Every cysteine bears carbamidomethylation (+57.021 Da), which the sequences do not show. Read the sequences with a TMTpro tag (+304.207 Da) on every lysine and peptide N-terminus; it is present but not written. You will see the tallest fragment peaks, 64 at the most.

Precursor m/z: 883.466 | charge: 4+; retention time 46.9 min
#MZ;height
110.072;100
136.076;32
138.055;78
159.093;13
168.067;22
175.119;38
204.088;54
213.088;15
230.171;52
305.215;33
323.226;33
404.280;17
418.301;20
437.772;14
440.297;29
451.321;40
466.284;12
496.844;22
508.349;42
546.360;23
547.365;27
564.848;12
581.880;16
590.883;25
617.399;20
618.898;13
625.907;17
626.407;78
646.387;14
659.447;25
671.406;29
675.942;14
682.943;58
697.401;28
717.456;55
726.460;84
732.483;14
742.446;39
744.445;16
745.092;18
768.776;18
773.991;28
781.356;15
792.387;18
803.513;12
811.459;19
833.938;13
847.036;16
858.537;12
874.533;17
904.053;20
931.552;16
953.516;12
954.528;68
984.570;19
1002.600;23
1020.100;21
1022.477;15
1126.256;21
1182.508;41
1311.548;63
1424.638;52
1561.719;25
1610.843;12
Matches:
#1 KAALTSALSIQNYHLECTETQAWMR - high
Modified residues: only the fixed ones
Elemental formula: C142[13C]14H250N38[15N]4O46S2
Bond coverage: 16 of 24
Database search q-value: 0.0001
Residues the ladder does not order: K1-A3, I10-Q11, T18-E19, T20-M24
Peak labels: H immonium 110.07 | Y immonium 136.08 | W immonium 159.09 | y1 175.12 | whole tag 305.22 | b3^2 440.30 | b4^2 496.84 | b5^2 547.37 | b6-H2O^2 581.88 | b6^2 590.88 | b7-H2O^2 617.40 | b7^2 626.41 | b8^2 682.94 | b9-H2O^2 717.46 | b9^2 726.46 | b10-H2O^2 773.99 | y12^2 781.36 | y6 792.39 | b11^2 847.04 | b12^2 904.05 | y8 1022.48 | y9 1182.51 | y10 1311.55 | y11 1424.64

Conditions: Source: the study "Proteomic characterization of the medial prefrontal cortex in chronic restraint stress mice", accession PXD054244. Taxon: Mus musculus. Recorded for this sample: material: medial prefrontal cortex. The peptides result from digestion with trypsin. These spectra were measured on Orbitrap Fusion Lumos.